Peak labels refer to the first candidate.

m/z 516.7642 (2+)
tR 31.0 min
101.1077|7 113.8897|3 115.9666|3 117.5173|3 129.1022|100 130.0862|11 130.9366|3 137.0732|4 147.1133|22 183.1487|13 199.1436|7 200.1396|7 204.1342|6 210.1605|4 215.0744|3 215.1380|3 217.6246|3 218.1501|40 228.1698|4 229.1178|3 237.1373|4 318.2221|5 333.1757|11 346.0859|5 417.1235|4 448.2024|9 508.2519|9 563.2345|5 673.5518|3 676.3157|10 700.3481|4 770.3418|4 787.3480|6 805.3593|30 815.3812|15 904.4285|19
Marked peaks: y1 +K at 147.1133 | y2 +A at 218.1501 | y3 +D at 333.1757 | y4 +D at 448.2024 | y5 +D at 563.2345 | y6 +I at 676.3157 | y7 +E at 805.3593 | y8 +V at 904.4285 | b2 +KV at 228.1698 | b6 at 700.3481 | b7 +D at 815.3812 | y1-H2O at 129.1022 | y1-NH3 at 130.0862 | y2-H2O at 200.1396 | y7-H2O at 787.3480 | b2-H2O at 210.1605 | a1 at 101.1077 | parent-NH3(2+) at 508.2519 | internal VE at 229.1178 | internal DDD at 346.0859 | internal DDDA at 417.1235
Shortlist:
#1 KVEIDDDAK - 99%
Error: +0.3 ppm; Matched intensity: 83%; Residues the ladder does not order: none

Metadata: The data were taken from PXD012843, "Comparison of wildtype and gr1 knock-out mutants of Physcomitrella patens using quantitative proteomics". The sample under study is from Physcomitrium patens. Recorded for this sample: material: protonema; treatment: low light; mixed genotypes: wild type background (plastid roGFP2 sensor line) and gr1 knockout. The digesting enzyme was trypsin. Instrument: Q Exactive; fragmentation: HCD.